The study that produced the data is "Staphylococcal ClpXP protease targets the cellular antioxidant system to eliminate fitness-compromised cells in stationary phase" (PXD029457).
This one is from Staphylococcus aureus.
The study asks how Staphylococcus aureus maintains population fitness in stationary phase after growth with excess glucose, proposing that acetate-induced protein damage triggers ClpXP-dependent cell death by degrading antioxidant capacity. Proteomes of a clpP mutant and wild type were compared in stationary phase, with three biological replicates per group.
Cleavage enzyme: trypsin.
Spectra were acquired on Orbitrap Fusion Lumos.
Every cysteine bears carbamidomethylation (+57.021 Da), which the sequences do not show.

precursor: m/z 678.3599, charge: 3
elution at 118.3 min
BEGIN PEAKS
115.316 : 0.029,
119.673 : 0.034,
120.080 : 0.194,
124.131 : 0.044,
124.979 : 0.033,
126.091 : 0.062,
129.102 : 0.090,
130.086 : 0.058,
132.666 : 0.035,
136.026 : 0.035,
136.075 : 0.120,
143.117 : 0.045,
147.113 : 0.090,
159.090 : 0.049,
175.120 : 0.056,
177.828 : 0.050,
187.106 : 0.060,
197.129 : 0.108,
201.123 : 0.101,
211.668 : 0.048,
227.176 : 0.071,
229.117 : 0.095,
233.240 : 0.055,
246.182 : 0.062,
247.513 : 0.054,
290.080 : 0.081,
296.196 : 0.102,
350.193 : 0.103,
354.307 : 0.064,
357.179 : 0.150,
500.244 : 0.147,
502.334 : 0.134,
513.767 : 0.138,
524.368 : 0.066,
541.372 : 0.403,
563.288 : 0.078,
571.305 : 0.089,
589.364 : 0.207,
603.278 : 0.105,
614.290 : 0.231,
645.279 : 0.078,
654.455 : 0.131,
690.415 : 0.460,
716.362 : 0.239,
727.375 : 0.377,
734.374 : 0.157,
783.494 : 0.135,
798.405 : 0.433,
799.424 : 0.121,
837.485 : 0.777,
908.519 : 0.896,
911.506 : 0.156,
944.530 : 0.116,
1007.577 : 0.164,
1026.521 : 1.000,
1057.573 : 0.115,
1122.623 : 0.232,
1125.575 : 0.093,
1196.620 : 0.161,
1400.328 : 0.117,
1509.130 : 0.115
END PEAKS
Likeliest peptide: K[+42.0106]DALTYIENCELPVVVK
Estimated probability: 0.90
Mods: acetylation on K1
Elemental formula: C91H149N21O29S
Calculated monoisotopic mass: 2032.0551 Da
Explained intensity: 20%
Cleavages seen: 9 of 16
Source protein: Phosphoribosylamine--glycine ligase (purD, P65895)
Protein's organism: Staphylococcus aureus
Neutral mass: 2032.058 Da
Fragment assignments:
m/z 147.113: y1
m/z 246.182: y2
m/z 541.372: y5
m/z 654.455: y6
m/z 783.494: y7
m/z 1057.573: y9
m/z 357.179: b3
m/z 571.305: b5
m/z 734.374: b6
m/z 129.102: y1-H2O
m/z 130.086: y1-NH3
m/z 716.362: b6-H2O
m/z 143.117: a1
m/z 126.091: imm(K(ac)-NH3)
m/z 136.075: imm(Y)